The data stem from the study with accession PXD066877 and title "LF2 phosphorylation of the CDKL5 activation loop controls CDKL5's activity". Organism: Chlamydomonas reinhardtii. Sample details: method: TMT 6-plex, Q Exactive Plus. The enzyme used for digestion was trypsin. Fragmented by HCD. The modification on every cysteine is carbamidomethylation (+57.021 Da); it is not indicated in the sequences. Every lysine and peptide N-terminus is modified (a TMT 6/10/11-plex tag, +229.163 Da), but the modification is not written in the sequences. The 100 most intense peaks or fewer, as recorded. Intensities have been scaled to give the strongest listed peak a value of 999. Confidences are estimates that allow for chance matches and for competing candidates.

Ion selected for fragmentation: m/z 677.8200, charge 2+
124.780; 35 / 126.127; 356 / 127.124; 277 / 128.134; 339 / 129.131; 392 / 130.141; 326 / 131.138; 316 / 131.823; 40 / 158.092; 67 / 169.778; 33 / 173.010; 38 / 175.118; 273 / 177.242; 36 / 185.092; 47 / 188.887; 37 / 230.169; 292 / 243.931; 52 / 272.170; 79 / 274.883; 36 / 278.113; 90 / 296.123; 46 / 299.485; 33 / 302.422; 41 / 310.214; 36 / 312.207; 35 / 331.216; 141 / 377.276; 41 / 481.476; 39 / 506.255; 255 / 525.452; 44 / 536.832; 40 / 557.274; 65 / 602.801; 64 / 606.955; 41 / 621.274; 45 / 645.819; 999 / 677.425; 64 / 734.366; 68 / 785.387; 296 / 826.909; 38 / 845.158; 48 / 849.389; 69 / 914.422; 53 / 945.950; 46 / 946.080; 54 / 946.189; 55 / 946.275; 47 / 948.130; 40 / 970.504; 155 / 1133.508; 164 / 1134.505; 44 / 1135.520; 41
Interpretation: EM(ox)DLDETTR, probability 98%
PTMs: oxidation on M2
Elemental formula: C51[13C]4H92N13[15N]O23S
Calculated monoisotopic mass: 1353.6285 Da
Share of listed intensity explained: 55%
Bonds covered: 5 of 8
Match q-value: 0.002
Order taken from the database: E1-M2, E6-T8
Peaks accounted for:
  126.127 reporter ion
  127.124 reporter ion
  128.134 reporter ion
  129.131 reporter ion
  130.141 reporter ion
  131.138 reporter ion
  158.092 y1-NH3
  175.118 y1
  230.169 tag ion
  331.216 a1
  506.255 b2
  621.274 b3
  734.366 b4
  785.387 b5-CH4SO
  849.389 b5